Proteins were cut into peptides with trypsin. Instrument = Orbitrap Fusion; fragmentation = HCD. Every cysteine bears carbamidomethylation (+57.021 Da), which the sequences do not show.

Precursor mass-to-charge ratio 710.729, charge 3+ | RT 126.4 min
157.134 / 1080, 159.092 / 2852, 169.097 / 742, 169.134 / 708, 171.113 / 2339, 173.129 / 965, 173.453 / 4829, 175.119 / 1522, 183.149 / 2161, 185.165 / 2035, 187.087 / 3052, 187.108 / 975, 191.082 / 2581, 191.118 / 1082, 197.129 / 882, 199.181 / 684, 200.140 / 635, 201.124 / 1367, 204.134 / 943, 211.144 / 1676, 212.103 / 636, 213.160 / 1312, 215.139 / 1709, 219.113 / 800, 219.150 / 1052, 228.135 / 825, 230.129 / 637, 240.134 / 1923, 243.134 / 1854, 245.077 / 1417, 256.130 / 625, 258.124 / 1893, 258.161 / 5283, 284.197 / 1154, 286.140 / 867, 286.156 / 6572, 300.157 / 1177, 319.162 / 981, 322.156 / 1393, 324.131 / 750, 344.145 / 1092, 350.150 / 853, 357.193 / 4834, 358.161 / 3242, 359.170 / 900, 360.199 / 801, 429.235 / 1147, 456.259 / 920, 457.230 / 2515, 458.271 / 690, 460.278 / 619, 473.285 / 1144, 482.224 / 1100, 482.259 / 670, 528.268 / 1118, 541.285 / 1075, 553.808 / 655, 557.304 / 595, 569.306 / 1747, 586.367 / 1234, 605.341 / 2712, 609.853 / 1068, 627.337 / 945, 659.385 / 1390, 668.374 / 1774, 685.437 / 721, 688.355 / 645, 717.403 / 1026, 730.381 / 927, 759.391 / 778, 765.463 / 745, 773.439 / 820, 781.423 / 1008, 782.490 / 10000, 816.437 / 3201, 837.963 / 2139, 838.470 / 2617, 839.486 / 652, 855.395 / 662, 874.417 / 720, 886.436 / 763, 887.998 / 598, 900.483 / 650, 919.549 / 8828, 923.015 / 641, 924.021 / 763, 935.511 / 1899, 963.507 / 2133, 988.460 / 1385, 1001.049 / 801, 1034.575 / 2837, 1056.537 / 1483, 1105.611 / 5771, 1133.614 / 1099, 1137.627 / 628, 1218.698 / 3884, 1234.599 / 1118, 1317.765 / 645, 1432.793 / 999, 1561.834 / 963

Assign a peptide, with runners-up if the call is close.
{"VWAVIEDVIADHPVLLNRA": "firm"}

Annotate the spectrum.
imm. W = 159.092, a2 = 258.161, int AVI = 284.197, b2 = 286.156, int IAD = 300.157, int ADH = 324.131, int EDV = 344.145, b3 = 357.193, int IED = 358.161, y3 = 360.199, b4 = 456.259, int VIED = 457.230, y8(2+) = 460.278, y4 = 473.285, y5 = 586.367, y11(2+) = 609.853, y12(2+) = 659.385, y6 = 685.437, y7-NH3 = 765.463, y14(2+) = 781.423, y7 = 782.490, y15(2+) = 837.963, y15(2+) isotope = 838.470, y8 = 919.549, y17(2+) = 923.015, y9 = 1034.575, y10 = 1105.611, y11 = 1218.698, y12 = 1317.765, y13 = 1432.793, y14 = 1561.834